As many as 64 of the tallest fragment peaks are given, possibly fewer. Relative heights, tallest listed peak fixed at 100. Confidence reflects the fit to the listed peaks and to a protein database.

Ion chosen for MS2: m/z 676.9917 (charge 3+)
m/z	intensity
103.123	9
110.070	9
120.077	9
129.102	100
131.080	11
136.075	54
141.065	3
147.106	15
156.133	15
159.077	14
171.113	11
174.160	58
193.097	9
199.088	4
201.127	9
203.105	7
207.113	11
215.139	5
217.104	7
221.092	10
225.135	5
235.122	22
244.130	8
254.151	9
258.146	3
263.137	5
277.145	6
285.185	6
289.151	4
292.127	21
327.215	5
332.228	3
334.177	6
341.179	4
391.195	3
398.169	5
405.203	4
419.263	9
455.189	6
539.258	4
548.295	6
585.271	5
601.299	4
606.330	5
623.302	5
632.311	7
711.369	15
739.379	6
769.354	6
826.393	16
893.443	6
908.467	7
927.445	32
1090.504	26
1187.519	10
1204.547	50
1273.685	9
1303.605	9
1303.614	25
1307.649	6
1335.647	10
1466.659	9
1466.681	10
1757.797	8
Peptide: ASLGYAYVNYTDYESGKK (99%)
Elemental formula: C92H133N21O31; Monoisotopic mass: 2027.9476 Da; Error: +2.8 ppm; Matched intensity: 57%; Measured neutral mass: 2027.953 Da; Residues whose order the peaks leave open: A1-S2, G4-Y5, G16-K18
Explained peaks: 332.228 is y3, 419.263 is y4, 548.295 is y5, 711.369 is y6, 826.393 is y7, 927.445 is y8, 1090.504 is y9, 1204.547 is y10, 1303.614 is y11, 1466.681 is y12, 769.354 is y13++, 1757.797 is y15, 159.077 is b2, 129.102 is y1-H2O, 201.127 is y4-H2O++, 1187.519 is y10-NH3, 141.065 is b2-H2O, 254.151 is b3-H2O, 131.080 is a2, 258.146 is int. SLG, 292.127 is int. GYA, 334.177 is int. LGY, 398.169 is int. YAY, 455.189 is int. GYAY, 136.075 is immonium Y

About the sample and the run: Cleavage enzyme: trypsin.